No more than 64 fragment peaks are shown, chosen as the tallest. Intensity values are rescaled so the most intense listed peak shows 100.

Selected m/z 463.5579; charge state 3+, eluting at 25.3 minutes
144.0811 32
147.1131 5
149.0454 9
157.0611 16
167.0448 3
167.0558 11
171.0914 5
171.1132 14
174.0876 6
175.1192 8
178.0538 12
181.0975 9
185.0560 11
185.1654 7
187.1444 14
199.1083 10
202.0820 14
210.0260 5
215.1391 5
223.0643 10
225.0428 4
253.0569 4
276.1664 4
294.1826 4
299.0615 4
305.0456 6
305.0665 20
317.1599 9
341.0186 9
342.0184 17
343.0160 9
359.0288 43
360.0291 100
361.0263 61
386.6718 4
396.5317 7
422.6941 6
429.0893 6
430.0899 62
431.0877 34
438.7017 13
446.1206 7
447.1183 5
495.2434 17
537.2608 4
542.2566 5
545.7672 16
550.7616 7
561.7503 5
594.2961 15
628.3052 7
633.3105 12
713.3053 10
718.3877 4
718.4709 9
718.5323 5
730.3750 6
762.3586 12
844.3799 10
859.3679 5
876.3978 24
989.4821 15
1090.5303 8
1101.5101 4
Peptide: SNPTLNEYH[+57.0215]TR (confidence 0.75)
Marked peaks:
144.0811 32 unassigned
147.1131 5 unassigned
149.0454 9 unassigned
157.0611 16 unassigned
167.0448 3 unassigned
167.0558 11 unassigned
171.0914 5 unassigned
171.1132 14 unassigned
174.0876 6 a2
175.1192 8 y1
178.0538 12 unassigned
181.0975 9 unassigned
185.0560 11 b2-NH3
185.1654 7 unassigned
187.1444 14 unassigned
199.1083 10 unassigned
202.0820 14 b2
210.0260 5 unassigned
215.1391 5 unassigned
223.0643 10 unassigned
225.0428 4 unassigned
253.0569 4 unassigned
276.1664 4 y2
294.1826 4 unassigned
299.0615 4 unassigned
305.0456 6 unassigned
305.0665 20 unassigned
317.1599 9 y4(2+)
341.0186 9 unassigned
342.0184 17 unassigned
343.0160 9 unassigned
359.0288 43 unassigned
360.0291 100 unassigned
361.0263 61 unassigned
386.6718 4 unassigned
396.5317 7 y9(3+)
422.6941 6 unassigned
429.0893 6 unassigned
430.0899 62 unassigned
431.0877 34 unassigned
438.7017 13 y6(2+)
446.1206 7 unassigned
447.1183 5 unassigned
495.2434 17 y7(2+)
537.2608 4 y8-NH3(2+)
542.2566 5 unassigned
545.7672 16 y8(2+)
550.7616 7 unassigned
561.7503 5 unassigned
594.2961 15 y9(2+)
628.3052 7 unassigned
633.3105 12 y4
713.3053 10 unassigned
718.3877 4 unassigned
718.4709 9 unassigned
718.5323 5 unassigned
730.3750 6 unassigned
762.3586 12 y5
844.3799 10 unassigned
859.3679 5 y6-NH3
876.3978 24 y6
989.4821 15 y7
1090.5303 8 y8
1101.5101 4 unassigned

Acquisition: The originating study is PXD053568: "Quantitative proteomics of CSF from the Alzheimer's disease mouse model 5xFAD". Sample organism: Mus musculus. Recorded for this sample: material: cerebrospinal fluid. Digest: trypsin. Instrument: Q Exactive HF, HCD.